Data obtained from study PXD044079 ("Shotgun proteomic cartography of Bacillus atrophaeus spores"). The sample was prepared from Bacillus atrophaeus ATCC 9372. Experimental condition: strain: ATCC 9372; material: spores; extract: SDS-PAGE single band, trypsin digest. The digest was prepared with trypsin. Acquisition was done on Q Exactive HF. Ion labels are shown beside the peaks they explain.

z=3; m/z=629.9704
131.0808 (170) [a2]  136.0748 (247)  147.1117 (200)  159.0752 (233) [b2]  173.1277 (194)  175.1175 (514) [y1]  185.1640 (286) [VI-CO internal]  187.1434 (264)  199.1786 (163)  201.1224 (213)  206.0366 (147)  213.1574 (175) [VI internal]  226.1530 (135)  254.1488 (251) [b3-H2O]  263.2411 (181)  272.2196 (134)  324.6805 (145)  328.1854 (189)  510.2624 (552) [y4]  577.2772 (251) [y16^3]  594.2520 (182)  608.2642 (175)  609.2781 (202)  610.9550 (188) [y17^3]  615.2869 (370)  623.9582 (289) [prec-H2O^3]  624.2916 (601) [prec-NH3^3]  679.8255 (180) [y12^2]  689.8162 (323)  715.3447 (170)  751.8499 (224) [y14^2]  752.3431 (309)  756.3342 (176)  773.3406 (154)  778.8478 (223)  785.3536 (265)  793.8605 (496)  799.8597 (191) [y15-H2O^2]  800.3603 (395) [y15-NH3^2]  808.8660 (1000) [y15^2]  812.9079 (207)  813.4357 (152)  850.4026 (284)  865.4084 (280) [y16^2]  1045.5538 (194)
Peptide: GTINGSPVIAAIMDSTFR, carrying a calcium ion in place of two protons (+37.947 Da) at an undetermined site
Estimated confidence: 40%
Could also be: -